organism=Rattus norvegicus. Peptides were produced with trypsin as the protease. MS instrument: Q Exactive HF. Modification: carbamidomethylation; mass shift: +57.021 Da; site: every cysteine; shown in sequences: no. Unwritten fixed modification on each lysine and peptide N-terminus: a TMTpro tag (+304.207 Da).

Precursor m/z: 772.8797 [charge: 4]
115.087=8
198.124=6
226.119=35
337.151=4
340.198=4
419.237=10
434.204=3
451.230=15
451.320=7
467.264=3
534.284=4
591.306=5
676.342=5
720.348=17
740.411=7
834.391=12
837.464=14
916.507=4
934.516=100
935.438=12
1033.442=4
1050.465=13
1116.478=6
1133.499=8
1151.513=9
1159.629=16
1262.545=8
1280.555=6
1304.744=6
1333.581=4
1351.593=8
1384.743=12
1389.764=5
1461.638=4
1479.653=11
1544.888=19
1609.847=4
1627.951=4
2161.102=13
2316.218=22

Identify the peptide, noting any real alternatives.
DGGGENTDTEAQPQPQPQPPSSN[+0.9840]K 90%

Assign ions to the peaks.
451.320 (y1); 740.411 (y4); 837.464 (y5); 419.237 (y5²⁺); 934.516 (y6); 1159.629 (y8); 1384.743 (y10); 1609.847 (y12); 534.284 (b3); 591.306 (b4); 720.348 (b5); 834.391 (b6); 935.438 (b7); 1050.465 (b8); 1151.513 (b9); 1280.555 (b10); 1351.593 (b11); 1479.653 (b12); 916.507 (y6-H2O); 1033.442 (b8-NH3); 1133.499 (b9-H2O); 1262.545 (b10-H2O); 1333.581 (b11-H2O); 1461.638 (b12-H2O); 198.124 (QP-CO internal); 226.119 (QP internal); 451.230 (QPQP internal); 676.342 (PQPQPQ internal)